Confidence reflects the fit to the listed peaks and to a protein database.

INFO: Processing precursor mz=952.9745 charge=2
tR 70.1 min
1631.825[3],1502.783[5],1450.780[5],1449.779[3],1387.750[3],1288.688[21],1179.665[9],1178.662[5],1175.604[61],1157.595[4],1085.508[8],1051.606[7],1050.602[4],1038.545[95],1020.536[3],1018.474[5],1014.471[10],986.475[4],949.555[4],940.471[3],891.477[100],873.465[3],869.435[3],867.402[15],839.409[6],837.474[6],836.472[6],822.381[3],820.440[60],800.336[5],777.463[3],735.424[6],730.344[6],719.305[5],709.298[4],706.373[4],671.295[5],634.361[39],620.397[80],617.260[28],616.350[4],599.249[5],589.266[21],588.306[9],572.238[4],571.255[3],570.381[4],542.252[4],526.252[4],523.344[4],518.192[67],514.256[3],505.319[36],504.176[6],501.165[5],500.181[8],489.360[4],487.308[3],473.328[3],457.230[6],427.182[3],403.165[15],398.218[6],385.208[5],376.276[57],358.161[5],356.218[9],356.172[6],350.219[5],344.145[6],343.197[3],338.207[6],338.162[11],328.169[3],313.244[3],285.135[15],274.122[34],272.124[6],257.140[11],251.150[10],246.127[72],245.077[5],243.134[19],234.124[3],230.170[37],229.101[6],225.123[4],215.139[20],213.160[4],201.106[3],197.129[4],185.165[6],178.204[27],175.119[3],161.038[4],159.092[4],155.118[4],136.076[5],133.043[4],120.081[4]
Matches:
1. C[+57.0215]IEDVIHFAWEEK[+229.1629] - very strong
Mods: carbamidomethylation on C1 and a TMT 6/10/11-plex tag on K13
Theoretical neutral mass: 1903.9341 Da
Error: +0.2 ppm
Cleavages seen: 11 of 12
Taxon: Mus musculus
Measured neutral mass: 1903.934 Da
Stretches of unproven order: C1-I2
Assignments:
y5: 891.477
y6: 1038.545
a2: 246.127
b4: 518.192
y7: 1175.604
y4: 820.440
y1: 376.276
y3: 634.361
whole tag: 230.170
y2: 505.319
b2: 274.122
b5: 617.260
a5: 589.266
y8: 1288.688
internal IE-CO: 215.139
internal IE: 243.134
b3: 403.165
internal HF: 285.135
b7: 867.402
internal HF-CO: 257.140
b8: 1014.471
internal IH: 251.150
y7²⁺: 588.306
b4-H2O: 500.181
b9: 1085.508
internal IHF: 398.218
internal IEDV: 457.230
internal HFA: 356.172
internal EDV: 344.145
b6: 730.344
a7: 839.409
internal VI-CO: 185.165
internal ED: 245.077
internal VIH: 350.219
b5-H2O: 599.249
y10: 1502.783
internal IED: 358.161
y3-H2O: 616.350
y7-H2O: 1157.595
a8: 986.475
imm(W): 159.092
a1: 133.043
imm(F): 120.081
internal IE-H2O: 225.123
internal VI: 213.160
internal HFAW: 542.252
y9: 1387.750
y11: 1631.825
y5-H2O: 873.465
y2-H2O: 487.308
y6-H2O: 1020.536

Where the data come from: The sample was taken from Mus musculus. Experimental condition: run type: fraction series; material: liver; genotype: Hlcs floxed; time: 24 h fasted; tmt mix: eGFP-injected control and iCre-injected Hlcs liver knockout; fraction: 15. The digest was prepared with trypsin. Acquired on Orbitrap Fusion Lumos with HCD.